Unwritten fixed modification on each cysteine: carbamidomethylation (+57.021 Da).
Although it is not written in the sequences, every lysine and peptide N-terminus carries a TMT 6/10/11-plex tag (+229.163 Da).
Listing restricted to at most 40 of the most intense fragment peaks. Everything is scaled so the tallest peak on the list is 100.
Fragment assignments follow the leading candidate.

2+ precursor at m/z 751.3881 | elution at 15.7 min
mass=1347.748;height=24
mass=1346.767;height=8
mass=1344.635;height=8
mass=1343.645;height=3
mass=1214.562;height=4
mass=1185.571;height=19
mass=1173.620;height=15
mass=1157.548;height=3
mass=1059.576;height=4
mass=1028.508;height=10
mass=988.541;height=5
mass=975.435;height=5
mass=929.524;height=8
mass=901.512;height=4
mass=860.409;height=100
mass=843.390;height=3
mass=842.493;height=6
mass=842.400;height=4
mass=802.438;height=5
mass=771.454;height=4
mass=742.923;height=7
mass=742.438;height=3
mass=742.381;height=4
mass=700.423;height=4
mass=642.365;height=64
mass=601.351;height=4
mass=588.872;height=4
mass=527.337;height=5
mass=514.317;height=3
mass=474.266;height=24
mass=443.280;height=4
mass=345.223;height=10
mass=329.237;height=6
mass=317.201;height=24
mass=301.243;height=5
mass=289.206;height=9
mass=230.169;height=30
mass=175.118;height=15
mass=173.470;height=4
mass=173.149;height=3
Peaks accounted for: 860.409 (y8), 642.365 (b4), 230.169 (tag ion), 474.266 (y4), 317.201 (b1), 1185.571 (y11), 175.118 (y1), 1028.508 (b8), 345.223 (y3), 289.206 (a1), 975.435 (y9), 527.337 (b3), 842.400 (y8-H2O), 742.381 (p-H2O²⁺), 1214.562 (b10), 1157.548 (b9), 843.390 (y8-NH3)
Rank 1: SPIDPSSDEGIR, almost certain
Mods: only the fixed ones
Formula: C60[13C]4H105N16[15N]O24
Theoretical neutral mass: 1500.7623 Da
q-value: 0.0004
Order not fixed by the main ion series: P2-I3, P5-D8
Likely co-fragmented peptide: VNASVAASPTSLR, charge 2, m/z 751.43; its peaks: 443.280 (b2), 514.317 (b3), 601.351 (b4), 771.454 (b6), 802.438 (y8), 842.493 (b7), 901.512 (y9), 929.524 (b8), 988.541 (y10), 1059.576 (y11), 1173.620 (y12)

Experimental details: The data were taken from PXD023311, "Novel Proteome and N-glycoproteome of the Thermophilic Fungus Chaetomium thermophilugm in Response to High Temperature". Derived from Thermochaetoides thermophila. Sample conditions: strain: CGMCC 3.17990; material: mycelium; medium: CCM medium; time: 3 days growth; temperature: 30, 50 and 55 °C mixed in one TMT set; fraction: 2. The protease used was trypsin. The instrument was Q Exactive Plus, and the fragmentation method was HCD.